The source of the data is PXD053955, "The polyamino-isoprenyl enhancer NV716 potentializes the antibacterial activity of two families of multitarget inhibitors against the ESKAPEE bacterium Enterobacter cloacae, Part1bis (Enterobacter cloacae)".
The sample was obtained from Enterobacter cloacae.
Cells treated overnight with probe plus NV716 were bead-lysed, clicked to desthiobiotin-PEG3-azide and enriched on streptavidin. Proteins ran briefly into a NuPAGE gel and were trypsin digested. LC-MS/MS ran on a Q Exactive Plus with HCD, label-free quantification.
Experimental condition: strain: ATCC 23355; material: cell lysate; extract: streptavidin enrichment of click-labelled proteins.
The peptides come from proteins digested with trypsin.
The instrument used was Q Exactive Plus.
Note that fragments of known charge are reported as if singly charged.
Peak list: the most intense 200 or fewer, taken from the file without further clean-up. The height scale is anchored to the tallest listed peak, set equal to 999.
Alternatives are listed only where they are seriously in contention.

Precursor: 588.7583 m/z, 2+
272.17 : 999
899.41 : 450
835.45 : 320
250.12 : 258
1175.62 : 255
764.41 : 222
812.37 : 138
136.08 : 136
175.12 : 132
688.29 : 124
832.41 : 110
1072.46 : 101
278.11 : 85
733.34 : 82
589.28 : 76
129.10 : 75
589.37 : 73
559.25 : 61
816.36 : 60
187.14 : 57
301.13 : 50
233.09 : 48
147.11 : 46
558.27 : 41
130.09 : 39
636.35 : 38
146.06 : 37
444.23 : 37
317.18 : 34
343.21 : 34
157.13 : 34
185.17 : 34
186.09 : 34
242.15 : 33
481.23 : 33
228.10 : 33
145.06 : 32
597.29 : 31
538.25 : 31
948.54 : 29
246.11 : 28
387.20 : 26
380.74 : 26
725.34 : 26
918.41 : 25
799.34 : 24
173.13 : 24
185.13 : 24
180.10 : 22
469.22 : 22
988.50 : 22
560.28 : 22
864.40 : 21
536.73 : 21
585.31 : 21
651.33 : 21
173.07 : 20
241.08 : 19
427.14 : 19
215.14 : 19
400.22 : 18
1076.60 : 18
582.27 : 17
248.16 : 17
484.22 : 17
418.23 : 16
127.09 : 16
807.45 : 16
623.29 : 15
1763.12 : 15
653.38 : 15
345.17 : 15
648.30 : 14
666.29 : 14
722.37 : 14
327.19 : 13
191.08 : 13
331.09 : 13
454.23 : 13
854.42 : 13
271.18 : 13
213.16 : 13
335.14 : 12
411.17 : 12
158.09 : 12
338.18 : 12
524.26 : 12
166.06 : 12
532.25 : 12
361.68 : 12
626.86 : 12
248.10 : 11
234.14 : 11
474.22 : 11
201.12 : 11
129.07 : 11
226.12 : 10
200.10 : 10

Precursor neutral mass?
Applying (m/z − 1.00728) × 2 yields 1175.502 Da.

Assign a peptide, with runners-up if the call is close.
1. NYSSQQYMR, probability 99%

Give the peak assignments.
imm(Y) 136.08, y1-NH3 158.09, y1 175.12, a2 250.12, b2 278.11, y3 469.22, y4 597.29, y5 725.34, y6 812.37, y7 899.41

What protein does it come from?
DNA polymerase III subunit alpha (DM877_06470, A0A4Q2EBZ8), residues 233 to 241; the same sequence is also encoded elsewhere (other genes: 5).

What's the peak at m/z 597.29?
m/z 597.29 is y4: the last 4 residues (QYMR), charge 1+.

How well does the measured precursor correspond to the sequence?
We calculate m/z 588.7588, so the error is -0.8 ppm.